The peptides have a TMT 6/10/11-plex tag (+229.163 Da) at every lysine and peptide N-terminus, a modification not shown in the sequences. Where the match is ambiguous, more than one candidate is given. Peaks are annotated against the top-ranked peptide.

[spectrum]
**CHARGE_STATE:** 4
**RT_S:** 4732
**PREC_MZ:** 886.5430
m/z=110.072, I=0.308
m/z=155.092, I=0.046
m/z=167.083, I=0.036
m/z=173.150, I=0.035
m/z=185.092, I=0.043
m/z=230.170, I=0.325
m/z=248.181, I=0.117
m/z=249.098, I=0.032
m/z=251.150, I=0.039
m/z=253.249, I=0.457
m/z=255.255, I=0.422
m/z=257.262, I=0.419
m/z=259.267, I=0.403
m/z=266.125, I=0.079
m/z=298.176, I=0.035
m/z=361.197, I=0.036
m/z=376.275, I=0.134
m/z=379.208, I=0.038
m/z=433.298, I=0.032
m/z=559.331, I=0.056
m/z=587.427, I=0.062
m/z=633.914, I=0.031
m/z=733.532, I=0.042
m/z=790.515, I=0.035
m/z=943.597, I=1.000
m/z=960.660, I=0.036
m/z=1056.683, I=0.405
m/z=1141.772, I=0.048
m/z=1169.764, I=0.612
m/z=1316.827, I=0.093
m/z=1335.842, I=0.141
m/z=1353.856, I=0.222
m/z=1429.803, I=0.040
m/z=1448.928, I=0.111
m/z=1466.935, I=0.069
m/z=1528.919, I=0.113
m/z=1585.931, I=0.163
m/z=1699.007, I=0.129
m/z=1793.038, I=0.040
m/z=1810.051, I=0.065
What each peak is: {"110.072": "imm. H", "167.083": "int(PS-18)", "185.092": "int(PS)", "230.170": "tag ion", "251.150": "int(IH)", "266.125": "int(HQ)", "298.176": "int(LPS)", "376.275": "y1", "379.208": "int(IHQ)", "587.427": "b1", "633.914": "b7^2", "733.532": "y2", "790.515": "b10^2", "943.597": "b4", "960.660": "y4", "1056.683": "b5", "1141.772": "a6", "1169.764": "b6", "1316.827": "y7", "1335.842": "b8-18", "1353.856": "b8", "1448.928": "b9-18", "1466.935": "b9", "1528.919": "y9", "1585.931": "y10", "1699.007": "y11", "1810.051": "y12-17"}
Top candidate: KLQDILPSIIHQLGPDNLENLKK - 0.99
Formula: C150[13C]16H280N36[15N]4O43 | Precursor error: +1.6 ppm | Share of listed intensity explained: 67% | Bonds covered: 15 of 22 | Observed mass: 3542.143 Da

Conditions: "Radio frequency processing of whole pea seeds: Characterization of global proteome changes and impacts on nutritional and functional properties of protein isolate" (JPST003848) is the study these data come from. Sample source (organism): Lathyrus oleraceus subsp. oleraceus. Sample details: material: seed protein isolate. Protease used: trypsin. Instrument | Q Exactive.